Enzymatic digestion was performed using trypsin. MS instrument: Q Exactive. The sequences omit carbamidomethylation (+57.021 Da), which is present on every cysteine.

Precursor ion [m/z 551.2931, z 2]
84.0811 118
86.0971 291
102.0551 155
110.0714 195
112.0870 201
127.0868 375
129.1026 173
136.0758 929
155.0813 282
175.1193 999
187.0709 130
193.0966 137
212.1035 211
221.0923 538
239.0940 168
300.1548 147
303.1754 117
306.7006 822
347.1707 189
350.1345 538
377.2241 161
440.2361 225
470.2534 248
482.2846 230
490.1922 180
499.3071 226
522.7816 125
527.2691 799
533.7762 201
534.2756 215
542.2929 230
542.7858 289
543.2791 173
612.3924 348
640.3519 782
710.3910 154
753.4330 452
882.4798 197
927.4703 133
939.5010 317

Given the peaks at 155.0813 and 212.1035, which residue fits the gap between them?
The separation is 57.0222, consistent with glycine (G) at residue mass 57.0215.

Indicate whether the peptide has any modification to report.
None to report.

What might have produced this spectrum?
- GPGYDLPARR (0.99)

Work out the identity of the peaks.
y1 175.12, y4 499.31, y5 612.39, y5 2+ 306.70, y9 2+ 522.78, b2 155.08, b3 212.10, b5 490.19, b9 927.47, y4-NH3 482.28, y6-NH3 710.39, a2 127.09, precursor-H2O 2+ 542.29, precursor-NH3 2+ 542.79, GY-CO internal 193.10, GY internal 221.09, imm(L/I) 86.10, imm(R-NH3) 112.09, imm(Y) 136.08